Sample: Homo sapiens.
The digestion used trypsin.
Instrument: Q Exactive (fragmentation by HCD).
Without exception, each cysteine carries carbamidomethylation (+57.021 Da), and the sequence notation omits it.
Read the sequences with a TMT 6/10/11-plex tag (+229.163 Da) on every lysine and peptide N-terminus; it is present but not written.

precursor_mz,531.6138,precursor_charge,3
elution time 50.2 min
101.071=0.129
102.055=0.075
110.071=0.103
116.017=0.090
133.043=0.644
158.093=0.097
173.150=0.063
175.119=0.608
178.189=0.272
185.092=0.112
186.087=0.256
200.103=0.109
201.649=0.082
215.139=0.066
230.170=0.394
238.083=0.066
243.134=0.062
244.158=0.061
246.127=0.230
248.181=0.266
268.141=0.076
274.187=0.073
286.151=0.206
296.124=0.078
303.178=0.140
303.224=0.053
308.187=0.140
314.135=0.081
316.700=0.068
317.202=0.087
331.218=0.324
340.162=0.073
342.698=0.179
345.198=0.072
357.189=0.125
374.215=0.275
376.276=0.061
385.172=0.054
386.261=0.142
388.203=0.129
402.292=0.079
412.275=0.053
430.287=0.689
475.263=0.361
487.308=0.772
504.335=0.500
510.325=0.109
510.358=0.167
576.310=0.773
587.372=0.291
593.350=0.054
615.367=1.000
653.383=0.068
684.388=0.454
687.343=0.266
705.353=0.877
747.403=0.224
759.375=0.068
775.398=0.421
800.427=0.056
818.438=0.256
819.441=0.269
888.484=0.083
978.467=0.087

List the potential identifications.
#1 TVGQCLETTAQR - 99%

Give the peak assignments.
101.071 = imm Q, 102.055 = imm E, 133.043 = imm C(cam), 158.093 = y1-17, 175.119 = y1, 186.087 = int GQ, 200.103 = int AQ, 215.139 = int LE-28, 230.170 = tag ion, 243.134 = int LE, 286.151 = y2-17, 303.178 = y2, 303.224 = a1, 331.218 = b1, 357.189 = y3-17, 374.215 = y3, 402.292 = a2, 412.275 = b2-18, 430.287 = b2, 475.263 = y4, 487.308 = b3, 576.310 = y5, 587.372 = a4, 615.367 = b4, 687.343 = y6-18, 705.353 = y6, 747.403 = a5, 775.398 = b5, 800.427 = y7-18, 818.438 = y7, 819.441 = y7 isotope, 888.484 = b6, 978.467 = y8

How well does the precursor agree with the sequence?
The computed m/z is 531.6136; the error is therefore +0.3 ppm.

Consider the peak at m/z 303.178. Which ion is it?
m/z 303.178 is y2: the last 2 residues (QR), charge 1+.